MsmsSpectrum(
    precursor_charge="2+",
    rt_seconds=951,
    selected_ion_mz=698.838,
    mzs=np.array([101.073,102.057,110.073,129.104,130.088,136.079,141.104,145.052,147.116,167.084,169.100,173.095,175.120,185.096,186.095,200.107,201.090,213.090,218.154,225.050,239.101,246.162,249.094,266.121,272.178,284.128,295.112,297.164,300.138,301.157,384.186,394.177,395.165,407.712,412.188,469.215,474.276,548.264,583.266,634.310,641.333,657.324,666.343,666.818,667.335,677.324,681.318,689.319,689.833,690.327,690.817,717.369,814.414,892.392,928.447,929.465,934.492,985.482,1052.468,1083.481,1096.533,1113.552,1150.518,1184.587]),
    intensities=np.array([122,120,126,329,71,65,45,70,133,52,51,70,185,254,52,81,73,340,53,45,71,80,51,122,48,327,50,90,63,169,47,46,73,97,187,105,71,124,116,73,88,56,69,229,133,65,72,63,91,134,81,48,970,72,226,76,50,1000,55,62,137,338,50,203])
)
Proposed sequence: DPAQGNPNEEVAR, 0.99
Monoisotopic mass: 1395.6379 Da
Explained intensity: 62%
Bonds covered: 9 of 12
Protein: Folate receptor alpha (FOLR1, P15328)
Protein's organism: Homo sapiens
Observed mass: 1395.661 Da
Termini: one end was not made by the enzyme
Residues whose order the peaks leave open: D1-P2, N8-E9, E10-V11
Fragment matches: y9 985.482; y7 814.414; b2 213.090; y10 1113.552; b3 284.128; a2 185.096; y8 928.447; y11 1184.587; b4 412.188; y1 175.120; parent-NH3 2+ 690.327; y10-H2O 2+ 548.264; imm Q 101.073; b3-H2O 266.121; imm E 102.057; b5 469.215; y7 2+ 407.712; parent-H2O 2+ 689.833; internal-AQ 200.107; y2 246.162; b4-NH3 395.165; y4 474.276; internal-PA 169.100; y6 717.369; b4-H2O 394.177; internal-PA-CO 141.104

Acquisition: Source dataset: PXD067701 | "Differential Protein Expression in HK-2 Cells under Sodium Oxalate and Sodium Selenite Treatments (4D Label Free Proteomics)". Species sampled: Homo sapiens. Sample details: strain: HK-2; material: cells; treatment: sodium oxalate. The sample was digested using trypsin. The instrument was Q Exactive, and the fragmentation method was HCD.